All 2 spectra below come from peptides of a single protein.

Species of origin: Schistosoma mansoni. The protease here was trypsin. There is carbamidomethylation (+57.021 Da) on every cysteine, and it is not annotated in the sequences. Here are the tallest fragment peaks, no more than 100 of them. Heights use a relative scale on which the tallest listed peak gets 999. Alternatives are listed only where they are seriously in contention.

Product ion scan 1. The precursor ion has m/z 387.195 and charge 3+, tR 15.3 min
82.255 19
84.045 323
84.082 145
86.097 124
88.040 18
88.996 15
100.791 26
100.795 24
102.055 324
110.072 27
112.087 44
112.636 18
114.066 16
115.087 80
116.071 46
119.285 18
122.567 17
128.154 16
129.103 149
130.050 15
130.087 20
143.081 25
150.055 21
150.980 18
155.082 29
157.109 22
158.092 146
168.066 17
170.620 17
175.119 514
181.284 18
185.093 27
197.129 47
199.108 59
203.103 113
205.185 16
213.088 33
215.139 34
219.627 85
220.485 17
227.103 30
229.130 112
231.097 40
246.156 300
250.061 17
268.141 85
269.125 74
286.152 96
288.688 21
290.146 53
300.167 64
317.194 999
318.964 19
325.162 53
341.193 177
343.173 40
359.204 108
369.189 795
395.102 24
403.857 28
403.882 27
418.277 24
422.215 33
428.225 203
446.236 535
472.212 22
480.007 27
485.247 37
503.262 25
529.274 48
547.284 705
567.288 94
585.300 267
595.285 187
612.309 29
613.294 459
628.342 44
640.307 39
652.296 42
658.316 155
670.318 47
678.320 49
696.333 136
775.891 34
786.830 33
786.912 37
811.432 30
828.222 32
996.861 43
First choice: ERTPETEAAR
Conf.: firm, 99%
Runners-up: nothing close
Ions assigned: {"175.12": "y1", "246.16": "y2", "317.19": "y3", "446.24": "y4", "547.28": "y5", "286.15": "b2", "613.29": "b5", "157.11": "y1-H2O", "158.09": "y1-NH3", "229.13": "y2-NH3", "300.17": "y3-NH3", "428.23": "y4-H2O", "529.27": "y5-H2O", "658.32": "y6-H2O", "268.14": "b2-H2O", "269.13": "b2-NH3", "369.19": "b3-H2O", "595.29": "b5-H2O", "696.33": "b6-H2O", "102.06": "a1", "359.20": "a3", "585.30": "a5", "115.09": "internal-AA-CO", "143.08": "internal-AA", "199.11": "internal-TP", "203.10": "internal-ET-CO", "213.09": "internal-ET-H2O", "227.10": "internal-PE", "231.10": "internal-ET", "84.05": "imm. E-H2O", "112.09": "imm. R-NH3"}

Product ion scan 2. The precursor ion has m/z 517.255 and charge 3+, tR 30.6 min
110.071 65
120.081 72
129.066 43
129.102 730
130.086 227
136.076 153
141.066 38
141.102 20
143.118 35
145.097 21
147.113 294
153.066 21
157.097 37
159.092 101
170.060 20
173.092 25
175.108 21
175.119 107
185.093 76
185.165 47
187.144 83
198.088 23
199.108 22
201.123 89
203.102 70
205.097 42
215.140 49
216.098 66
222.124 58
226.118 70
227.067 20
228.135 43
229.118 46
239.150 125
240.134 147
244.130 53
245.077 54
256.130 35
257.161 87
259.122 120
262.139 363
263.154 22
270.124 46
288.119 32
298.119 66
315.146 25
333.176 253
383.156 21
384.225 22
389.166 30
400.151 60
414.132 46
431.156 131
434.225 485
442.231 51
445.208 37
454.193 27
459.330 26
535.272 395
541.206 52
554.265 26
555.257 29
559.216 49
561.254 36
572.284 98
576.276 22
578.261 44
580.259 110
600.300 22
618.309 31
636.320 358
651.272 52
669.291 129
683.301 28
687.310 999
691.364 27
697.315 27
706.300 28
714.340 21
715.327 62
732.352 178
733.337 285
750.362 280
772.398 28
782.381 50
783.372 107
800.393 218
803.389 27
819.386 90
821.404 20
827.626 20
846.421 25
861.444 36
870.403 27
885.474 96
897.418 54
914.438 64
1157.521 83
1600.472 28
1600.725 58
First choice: KQWEDLNTTTADK
Conf.: firm, 99%
Runners-up: nothing close
Ions assigned: {"147.11": "y1", "262.14": "y2", "333.18": "y3", "434.23": "y4", "535.27": "y5", "636.32": "y6", "750.36": "y7", "554.27": "y10++", "257.16": "b2", "222.12": "b3++", "572.28": "b4", "687.31": "b5", "800.39": "b6", "914.44": "b7", "129.10": "y1-H2O", "130.09": "y1-NH3", "244.13": "y2-H2O", "618.31": "y6-H2O", "732.35": "y7-H2O", "733.34": "y7-NH3", "846.42": "y8-NH3", "239.15": "b2-H2O", "240.13": "b2-NH3", "120.08": "b2-H2O++", "555.26": "b4-NH3", "782.38": "b6-H2O", "783.37": "b6-NH3", "897.42": "b7-NH3", "772.40": "a6", "145.10": "internal-TA-CO", "173.09": "internal-TA", "175.11": "internal-TT-CO", "185.09": "internal-TT-H2O", "198.09": "internal-NT-H2O", "201.12": "internal-DL-CO", "203.10": "internal-TT", "216.10": "internal-NT", "227.07": "internal-ED-H2O", "228.14": "internal-LN", "229.12": "internal-DL", "245.08": "internal-ED", "288.12": "internal-TAD", "315.15": "internal-QW", "389.17": "internal-TTAD", "431.16": "internal-WED", "559.22": "internal-QWED", "159.09": "imm. W"}

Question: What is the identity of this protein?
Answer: Spectrin beta chain (A0A3Q0KNV9).